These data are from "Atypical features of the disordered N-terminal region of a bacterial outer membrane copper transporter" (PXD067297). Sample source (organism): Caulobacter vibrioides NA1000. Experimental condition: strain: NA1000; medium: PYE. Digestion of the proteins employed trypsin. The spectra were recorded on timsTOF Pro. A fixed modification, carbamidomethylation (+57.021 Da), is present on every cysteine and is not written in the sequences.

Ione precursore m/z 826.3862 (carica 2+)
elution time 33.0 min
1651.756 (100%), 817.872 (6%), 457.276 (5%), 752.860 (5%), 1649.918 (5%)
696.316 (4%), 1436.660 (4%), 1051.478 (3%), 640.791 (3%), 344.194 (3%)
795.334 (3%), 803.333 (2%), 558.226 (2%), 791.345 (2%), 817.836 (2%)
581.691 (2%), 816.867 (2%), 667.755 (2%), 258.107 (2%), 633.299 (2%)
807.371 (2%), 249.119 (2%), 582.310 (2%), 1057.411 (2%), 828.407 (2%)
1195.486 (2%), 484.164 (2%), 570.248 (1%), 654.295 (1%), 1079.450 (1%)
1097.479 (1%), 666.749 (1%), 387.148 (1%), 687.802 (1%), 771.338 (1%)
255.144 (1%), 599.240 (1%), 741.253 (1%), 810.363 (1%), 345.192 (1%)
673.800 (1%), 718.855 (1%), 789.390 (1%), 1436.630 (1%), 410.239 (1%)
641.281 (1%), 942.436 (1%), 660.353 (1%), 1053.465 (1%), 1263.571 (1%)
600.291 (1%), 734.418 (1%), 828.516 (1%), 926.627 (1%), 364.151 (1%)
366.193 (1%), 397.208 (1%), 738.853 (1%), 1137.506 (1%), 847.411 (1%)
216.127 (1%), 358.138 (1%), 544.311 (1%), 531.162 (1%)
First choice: SKGAIEDYFDHQIE
Assignment confidence: firm, 99%
Chemical formula: C73H106N18O26
Theoretical neutral mass: 1650.7526 Da
Bond coverage: 7 of 13
Protein: UTP--glucose-1-phosphate uridylyltransferase (CCNA_03752, A0A0H3CCD6)
Measured neutral mass: 1650.758 Da
Specificity: one end was not made by the enzyme
Order not shown by the fragments: S1-K2, G3-A4, E6-F9, D10-H11
Ion assignments: y5 641.281, y9 1195.486, y12 1436.630, b4 344.194, b5 457.276, b11 1263.571, b12++ 696.316, b13++ 752.860, y6-NH3 771.338, b3-H2O 255.144, b12-NH3++ 687.802, parent-NH3++ 817.872, parent 1651.756